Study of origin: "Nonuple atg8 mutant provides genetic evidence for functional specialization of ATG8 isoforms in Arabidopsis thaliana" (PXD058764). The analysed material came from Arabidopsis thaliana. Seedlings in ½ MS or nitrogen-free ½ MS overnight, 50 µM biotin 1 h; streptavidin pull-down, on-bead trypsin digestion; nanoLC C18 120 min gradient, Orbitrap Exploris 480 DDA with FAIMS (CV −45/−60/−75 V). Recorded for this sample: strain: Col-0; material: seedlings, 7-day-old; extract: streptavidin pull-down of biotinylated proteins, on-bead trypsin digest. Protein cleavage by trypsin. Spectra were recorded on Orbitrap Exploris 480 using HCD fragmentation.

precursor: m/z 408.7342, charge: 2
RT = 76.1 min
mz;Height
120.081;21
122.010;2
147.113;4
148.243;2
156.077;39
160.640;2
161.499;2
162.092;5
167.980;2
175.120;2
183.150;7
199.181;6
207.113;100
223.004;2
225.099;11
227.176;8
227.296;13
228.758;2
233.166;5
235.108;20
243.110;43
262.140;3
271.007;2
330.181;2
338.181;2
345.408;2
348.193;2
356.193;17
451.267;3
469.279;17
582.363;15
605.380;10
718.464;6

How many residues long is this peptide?
Residues: 7.

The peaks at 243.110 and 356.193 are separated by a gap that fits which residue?
The gap is 113.083, which matches leucine or isoleucine (L/I), residue mass 113.084.

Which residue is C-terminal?
H = histidine.

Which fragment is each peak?
120.08: immonium F
156.08: y1
199.18: internal IL-28
207.11: a2
225.10: y2-18
227.18: internal IL
235.11: b2
243.11: y2
330.18: b3-18
338.18: y3-18
348.19: b3
356.19: y3
451.27: y4-18
469.28: y4
582.36: y5

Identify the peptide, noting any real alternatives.
1) SFILLSH, 0.95

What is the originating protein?
Lysine--tRNA ligase, cytoplasmic (At3g11710, Q9ZPI1), residues 217 to 223 (shared; other genes: 8).

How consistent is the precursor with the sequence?
The calculated m/z is 408.7343, so the error is -0.4 ppm.

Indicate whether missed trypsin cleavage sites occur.
No, none.